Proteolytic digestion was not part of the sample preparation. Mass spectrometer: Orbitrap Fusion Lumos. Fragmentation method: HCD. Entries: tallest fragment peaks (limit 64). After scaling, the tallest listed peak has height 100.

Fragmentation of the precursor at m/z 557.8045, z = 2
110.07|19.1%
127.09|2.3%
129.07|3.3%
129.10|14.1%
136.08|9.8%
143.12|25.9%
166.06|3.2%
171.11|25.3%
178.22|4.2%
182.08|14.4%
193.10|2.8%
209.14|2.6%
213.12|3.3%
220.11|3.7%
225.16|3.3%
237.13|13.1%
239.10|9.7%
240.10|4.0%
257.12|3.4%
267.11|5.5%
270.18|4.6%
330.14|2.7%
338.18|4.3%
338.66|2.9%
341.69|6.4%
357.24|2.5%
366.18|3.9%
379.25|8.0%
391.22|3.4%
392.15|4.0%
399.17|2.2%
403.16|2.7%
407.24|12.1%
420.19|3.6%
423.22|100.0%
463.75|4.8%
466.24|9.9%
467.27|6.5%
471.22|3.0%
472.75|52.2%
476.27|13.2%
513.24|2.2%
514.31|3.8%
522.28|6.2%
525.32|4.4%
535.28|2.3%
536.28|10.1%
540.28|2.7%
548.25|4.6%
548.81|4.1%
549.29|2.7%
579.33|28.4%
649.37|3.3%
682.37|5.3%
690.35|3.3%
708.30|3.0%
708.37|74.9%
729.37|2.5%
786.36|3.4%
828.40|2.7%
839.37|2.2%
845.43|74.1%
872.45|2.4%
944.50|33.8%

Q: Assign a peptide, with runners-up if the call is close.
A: AVVHEIQRY
Confidence: 0.99

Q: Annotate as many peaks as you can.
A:
182.08	y1+
338.18	y2+
466.24	y3+
579.33	y4+
708.37	y5+
845.43	y6+
423.22	y6++
944.50	y7+
472.75	y7++
522.28	y8++
171.11	b2+
270.18	b3+
407.24	b4+
536.28	b5+
649.37	b6+
467.27	b8++
828.40	y6-NH3+
463.75	y7-H2O++
143.12	a2+
379.25	a4+
549.29	p-NH3++
209.14	internal-VH-CO
237.13	internal-VH
267.11	internal-HE
366.18	internal-VHE
110.07	imm. H
136.08	imm. Y

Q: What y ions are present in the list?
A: y1, y2, y3, y4, y5, y6, y7 and y8.